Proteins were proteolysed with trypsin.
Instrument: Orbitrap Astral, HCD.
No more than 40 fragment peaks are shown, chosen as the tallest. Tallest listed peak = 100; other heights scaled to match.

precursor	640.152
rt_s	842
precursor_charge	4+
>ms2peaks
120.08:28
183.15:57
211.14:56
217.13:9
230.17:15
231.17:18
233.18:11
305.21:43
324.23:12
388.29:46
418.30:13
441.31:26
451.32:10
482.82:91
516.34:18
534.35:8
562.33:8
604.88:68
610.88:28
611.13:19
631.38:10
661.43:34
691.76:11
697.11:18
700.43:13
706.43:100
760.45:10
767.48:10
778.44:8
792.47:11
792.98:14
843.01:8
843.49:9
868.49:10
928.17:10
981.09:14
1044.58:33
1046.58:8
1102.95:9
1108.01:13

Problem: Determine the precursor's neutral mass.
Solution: The calculation (m/z − 1.00728) × 4 returns 2556.579 Da.

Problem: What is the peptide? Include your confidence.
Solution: (tmtpro)-LNK(tmtpro)PFLFDTK(tmtpro)PLIV
Est. probability: 0.99
Alternative assignments: n/a

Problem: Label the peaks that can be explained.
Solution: immonium F (120.08), internal PL-CO (183.15), internal PL (211.14), y2 (231.17), whole tag (305.21), internal PLI (324.23), b1 (418.30), y4 (441.31), b3²⁺ (482.82), internal TK(tmtpro)-H2O (516.34), internal TK(tmtpro) (534.35), b5²⁺ (604.88), b6²⁺ (661.43), b10³⁺ (706.43), b8²⁺ (792.47), b8²⁺ isotope (792.98), b9²⁺ (843.01)

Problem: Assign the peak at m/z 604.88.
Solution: m/z 604.88: b5²⁺, the first 5 residues (LNKPF), charge 2+.